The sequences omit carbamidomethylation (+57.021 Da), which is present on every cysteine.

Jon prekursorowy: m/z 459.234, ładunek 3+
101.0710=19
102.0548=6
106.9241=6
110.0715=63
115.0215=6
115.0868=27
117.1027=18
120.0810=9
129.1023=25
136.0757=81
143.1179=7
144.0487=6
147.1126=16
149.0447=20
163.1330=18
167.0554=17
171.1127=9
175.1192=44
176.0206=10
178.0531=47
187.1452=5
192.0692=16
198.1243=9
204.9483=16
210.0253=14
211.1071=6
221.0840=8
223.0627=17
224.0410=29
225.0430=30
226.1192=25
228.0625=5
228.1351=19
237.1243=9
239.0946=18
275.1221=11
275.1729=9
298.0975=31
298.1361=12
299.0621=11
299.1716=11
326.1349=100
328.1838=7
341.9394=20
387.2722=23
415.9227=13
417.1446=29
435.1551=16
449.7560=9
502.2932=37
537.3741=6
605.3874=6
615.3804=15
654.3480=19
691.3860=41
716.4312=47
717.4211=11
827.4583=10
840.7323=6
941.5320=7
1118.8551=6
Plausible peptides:
- HCHPQTLDVLR - 99%
Mods: only the fixed ones
Theoretical neutral mass: 1374.6827 Da
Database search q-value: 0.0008
Residues the ladder does not order: H1-C2, P4-Q5, V9-L10
Peak annotations:
175.12,y1
387.27,y3
502.29,y4
615.38,y5
716.43,y6
941.53,y8
298.10,b2
435.16,b3
827.46,y7-NH3
417.14,b3-H2O
328.18,LDV internal
654.35,PQTLDV internal
101.07,immonium Q
110.07,immonium H

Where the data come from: The enzyme used for digestion was trypsin. Run on Orbitrap Fusion. Charge deconvolution was applied to those fragments whose charge was readable.